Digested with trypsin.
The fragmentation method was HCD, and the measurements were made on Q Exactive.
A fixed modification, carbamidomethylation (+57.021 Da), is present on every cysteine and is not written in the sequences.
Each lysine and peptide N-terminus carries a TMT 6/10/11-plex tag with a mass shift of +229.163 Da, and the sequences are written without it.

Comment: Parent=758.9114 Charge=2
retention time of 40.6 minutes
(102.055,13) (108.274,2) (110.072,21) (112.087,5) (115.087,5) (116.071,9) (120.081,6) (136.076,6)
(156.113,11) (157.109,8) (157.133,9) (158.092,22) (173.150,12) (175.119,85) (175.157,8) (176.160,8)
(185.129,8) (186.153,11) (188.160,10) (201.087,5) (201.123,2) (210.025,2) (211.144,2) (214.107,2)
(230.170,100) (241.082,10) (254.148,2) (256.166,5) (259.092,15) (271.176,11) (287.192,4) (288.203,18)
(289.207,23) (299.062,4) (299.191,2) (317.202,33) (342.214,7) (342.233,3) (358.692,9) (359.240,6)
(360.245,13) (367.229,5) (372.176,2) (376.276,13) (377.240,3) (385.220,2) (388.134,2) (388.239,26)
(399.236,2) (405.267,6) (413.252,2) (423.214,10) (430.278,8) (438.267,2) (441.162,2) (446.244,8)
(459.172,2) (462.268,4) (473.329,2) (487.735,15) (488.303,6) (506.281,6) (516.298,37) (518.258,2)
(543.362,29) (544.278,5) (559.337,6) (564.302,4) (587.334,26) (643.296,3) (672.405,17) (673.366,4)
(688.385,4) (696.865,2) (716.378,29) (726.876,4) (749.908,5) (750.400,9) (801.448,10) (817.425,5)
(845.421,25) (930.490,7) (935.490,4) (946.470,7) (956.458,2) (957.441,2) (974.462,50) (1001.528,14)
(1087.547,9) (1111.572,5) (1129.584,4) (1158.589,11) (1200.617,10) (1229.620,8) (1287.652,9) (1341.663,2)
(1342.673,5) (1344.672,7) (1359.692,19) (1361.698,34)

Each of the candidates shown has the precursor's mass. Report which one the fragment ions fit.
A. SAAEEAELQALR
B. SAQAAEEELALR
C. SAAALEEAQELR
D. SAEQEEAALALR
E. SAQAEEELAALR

E, namely SAQAEEELAALR. Matched b and y ion counts: 9 for A, 13 for B, 7 for C, 11 for D and 21 for E.

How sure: very high, 99%
Interpreted peaks:
175.119: y1
288.203: y2
359.240: y3
430.278: y4
543.362: y5
672.405: y6
801.448: y7
930.490: y8
1001.528: y9
1129.584: y10
1200.617: y11
317.202: b1
388.239: b2
516.298: b3
587.334: b4
716.378: b5
845.421: b6
974.462: b7
1087.547: b8
1158.589: b9
1229.620: b10
157.109: y1-18
158.092: y1-17
271.176: y2-17
342.214: y3-17
413.252: y4-17
1111.572: y10-18
956.458: b7-18
957.441: b7-17
289.207: a1
360.245: a2
488.303: a3
559.337: a4
688.385: a5
817.425: a6
946.470: a7
749.908: precursor-18^2
750.400: precursor-17^2
157.133: internal LA-28
185.129: internal LA
201.087: internal AE
241.082: internal EE-18
256.166: internal LAA
259.092: internal EE
372.176: internal EEL
388.134: internal EEE
459.172: internal AEEE
102.055: Imm-E
112.087: Imm-R-17
230.170: tag ion